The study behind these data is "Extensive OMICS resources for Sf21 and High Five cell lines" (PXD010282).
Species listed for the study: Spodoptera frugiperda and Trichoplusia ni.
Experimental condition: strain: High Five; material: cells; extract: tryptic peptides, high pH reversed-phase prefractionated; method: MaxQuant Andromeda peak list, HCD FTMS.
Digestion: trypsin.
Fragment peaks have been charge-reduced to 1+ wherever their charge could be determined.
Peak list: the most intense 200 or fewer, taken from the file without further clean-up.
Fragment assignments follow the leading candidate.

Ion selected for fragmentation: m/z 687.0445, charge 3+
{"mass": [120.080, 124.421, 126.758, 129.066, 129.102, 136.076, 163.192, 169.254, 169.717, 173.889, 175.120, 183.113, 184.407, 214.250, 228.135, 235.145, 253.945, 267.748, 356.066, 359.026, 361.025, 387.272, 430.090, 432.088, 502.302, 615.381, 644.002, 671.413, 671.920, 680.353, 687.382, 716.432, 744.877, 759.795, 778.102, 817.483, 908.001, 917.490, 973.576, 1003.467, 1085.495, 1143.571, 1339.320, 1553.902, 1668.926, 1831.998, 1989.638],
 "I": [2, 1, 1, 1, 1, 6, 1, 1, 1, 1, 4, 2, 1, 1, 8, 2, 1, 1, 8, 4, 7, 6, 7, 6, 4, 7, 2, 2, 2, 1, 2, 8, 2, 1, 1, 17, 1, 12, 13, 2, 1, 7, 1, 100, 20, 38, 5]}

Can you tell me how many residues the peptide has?
Number of residues: 19.

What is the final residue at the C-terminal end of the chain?
Arginine, written R.

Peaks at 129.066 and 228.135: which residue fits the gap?
The spacing comes out at 99.069. That corresponds to valine (V), residue mass 99.068.

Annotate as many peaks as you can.
1553.90	y14
1832.00	y16
1668.93	y15
817.48	y7
973.58	y9
716.43	y6
228.14	b3
1143.57	b11
615.38	y5
136.08	imm(Y)
387.27	y3
502.30	y4
175.12	y1
671.92	y12²⁺ isotope
671.41	y12²⁺
908.00	y16-NH3²⁺
129.07	b2

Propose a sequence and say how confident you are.
AGVYDPN[+0.9840]RVLGVTTLDIVR
Estimated probability: 95%

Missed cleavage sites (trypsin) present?
No cut occurred after R8, so the count is 1.